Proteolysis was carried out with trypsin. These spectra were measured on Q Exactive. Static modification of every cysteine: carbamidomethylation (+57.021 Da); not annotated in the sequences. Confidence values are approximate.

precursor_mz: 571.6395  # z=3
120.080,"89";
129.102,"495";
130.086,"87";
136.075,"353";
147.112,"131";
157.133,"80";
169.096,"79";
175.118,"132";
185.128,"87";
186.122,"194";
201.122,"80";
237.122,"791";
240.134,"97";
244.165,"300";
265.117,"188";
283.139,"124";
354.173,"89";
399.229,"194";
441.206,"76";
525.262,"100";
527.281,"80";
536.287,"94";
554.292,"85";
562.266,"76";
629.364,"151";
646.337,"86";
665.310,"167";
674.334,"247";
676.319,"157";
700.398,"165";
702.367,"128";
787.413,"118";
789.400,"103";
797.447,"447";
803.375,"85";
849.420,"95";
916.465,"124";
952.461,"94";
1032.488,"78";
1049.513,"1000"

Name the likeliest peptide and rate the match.
1. ISSKEEIEPAANSLPK: 99%

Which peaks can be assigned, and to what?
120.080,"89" unknown;
129.102,"495" y1-H2O;
130.086,"87" y1-NH3;
136.075,"353" unknown;
147.112,"131" y1;
157.133,"80" unknown;
169.096,"79" unknown;
175.118,"132" unknown;
185.128,"87" unknown;
186.122,"194" unknown;
201.122,"80" b2;
237.122,"791" unknown;
240.134,"97" internal PAA;
244.165,"300" y2;
265.117,"188" unknown;
283.139,"124" unknown;
354.173,"89" internal PAAN;
399.229,"194" y8++;
441.206,"76" internal PAANS;
525.262,"100" unknown;
527.281,"80" b5-H2O;
536.287,"94" unknown;
554.292,"85" internal PAANSL;
562.266,"76" unknown;
629.364,"151" y6;
646.337,"86" a6;
665.310,"167" unknown;
674.334,"247" b6;
676.319,"157" unknown;
700.398,"165" y7;
702.367,"128" unknown;
787.413,"118" b7;
789.400,"103" unknown;
797.447,"447" y8;
803.375,"85" unknown;
849.420,"95" unknown;
916.465,"124" b8;
952.461,"94" unknown;
1032.488,"78" unknown;
1049.513,"1000" unknown

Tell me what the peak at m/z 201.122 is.
For m/z 201.122, the assignment is b2: the first 2 residues (IS), charge 1+.

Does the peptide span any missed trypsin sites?
The missed-cleavage count is 1, with no cut after K4.

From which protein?
Protein farnesyltransferase subunit beta (MEDL_48015, A0A8S3U3K2), residues 46 to 61.